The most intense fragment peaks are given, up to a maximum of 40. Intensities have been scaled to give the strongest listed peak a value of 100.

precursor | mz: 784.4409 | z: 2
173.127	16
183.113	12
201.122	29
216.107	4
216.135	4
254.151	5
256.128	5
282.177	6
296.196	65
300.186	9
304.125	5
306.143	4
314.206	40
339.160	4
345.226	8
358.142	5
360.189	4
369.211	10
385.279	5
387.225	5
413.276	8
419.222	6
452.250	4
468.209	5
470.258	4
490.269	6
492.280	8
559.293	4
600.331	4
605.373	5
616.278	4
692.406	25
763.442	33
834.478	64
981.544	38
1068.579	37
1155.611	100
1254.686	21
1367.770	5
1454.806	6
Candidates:
1) ISLVSSFAASLFLGR (99%)
Calculated monoisotopic mass: 1566.8770 Da
Bonds covered: 11 of 14
Neutral mass: 1566.867 Da
Order not fixed by the main ion series: L11-F12, L13-R15
Fragment ions: y3 at 345.23; y5 at 605.37; y6 at 692.41; y7 at 763.44; y8 at 834.48; y9 at 981.54; y10 at 1068.58; y11 at 1155.61; y12 at 1254.69; y13 at 1367.77; y14 at 1454.81; b2 at 201.12; b3 at 314.21; b4 at 413.28; b2-H2O at 183.11; b3-H2O at 296.20; a2 at 173.13; a4 at 385.28; SFA internal at 306.14; SLVS internal at 387.23

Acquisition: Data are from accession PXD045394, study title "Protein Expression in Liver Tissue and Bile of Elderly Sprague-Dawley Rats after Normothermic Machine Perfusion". In terms of species, the sample is from Rattus norvegicus. Experimental condition: strain: Sprague-Dawley; material: liver tissue. The protease here was trypsin. Acquisition was done on impact II.